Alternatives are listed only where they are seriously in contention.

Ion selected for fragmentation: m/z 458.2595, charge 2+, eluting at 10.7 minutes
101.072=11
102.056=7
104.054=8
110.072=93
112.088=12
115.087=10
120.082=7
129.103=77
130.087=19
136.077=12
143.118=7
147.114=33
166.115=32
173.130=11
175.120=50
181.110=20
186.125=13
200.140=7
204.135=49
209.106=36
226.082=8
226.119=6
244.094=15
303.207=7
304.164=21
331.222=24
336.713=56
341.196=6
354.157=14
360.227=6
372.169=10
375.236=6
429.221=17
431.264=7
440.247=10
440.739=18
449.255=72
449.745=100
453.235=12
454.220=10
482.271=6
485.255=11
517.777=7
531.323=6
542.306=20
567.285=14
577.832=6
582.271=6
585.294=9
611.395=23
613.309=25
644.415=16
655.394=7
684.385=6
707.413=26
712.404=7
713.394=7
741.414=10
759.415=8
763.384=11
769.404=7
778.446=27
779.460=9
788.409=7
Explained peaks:
147.114	y1+ +K
204.135	y2+ +G
303.207	y3+ +V
360.227	y4+ +G
431.264	y5+ +A
707.413	y7+ +YL
778.446	y8+ +A
209.106	b2+ +HA
372.169	b3+ +Y
485.255	b4+ +L
613.309	b6+ +AG
769.404	b8+ +VG
129.103	y1-H2O+
130.087	y1-NH3+
186.125	y2-H2O+
354.157	b3-H2O+
181.110	a2+
741.414	a8+
449.255	p-H2O++
449.745	p-NH3++
110.072	immonium H
136.077	immonium Y
Candidate sequences:
1) HAYLAGVGK: near certain, 99%
Modified residues: none
Formula: C42H66N12O11
Precursor error: +7.7 ppm
Backbone bonds with an ion: 8 of 8
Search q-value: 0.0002
Protein match: Pilus assembly protein (C3Y92_02210, A0A4P6HGP1)
Location: 415-423
Neutral mass: 914.504 Da

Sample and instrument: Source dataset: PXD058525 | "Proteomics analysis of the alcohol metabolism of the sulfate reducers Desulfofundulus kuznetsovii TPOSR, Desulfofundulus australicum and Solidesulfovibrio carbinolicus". Recorded for this sample: material: cells; genotype: wild type; treatment: electron donor: ethanol; dose: 20 mM; medium: sulfate basal medium with cobalt and vitamin B12; time: mid-exponential phase. The sample was digested using trypsin. Tandem mass spectra were obtained on Orbitrap Exploris 480 by means of HCD fragmentation.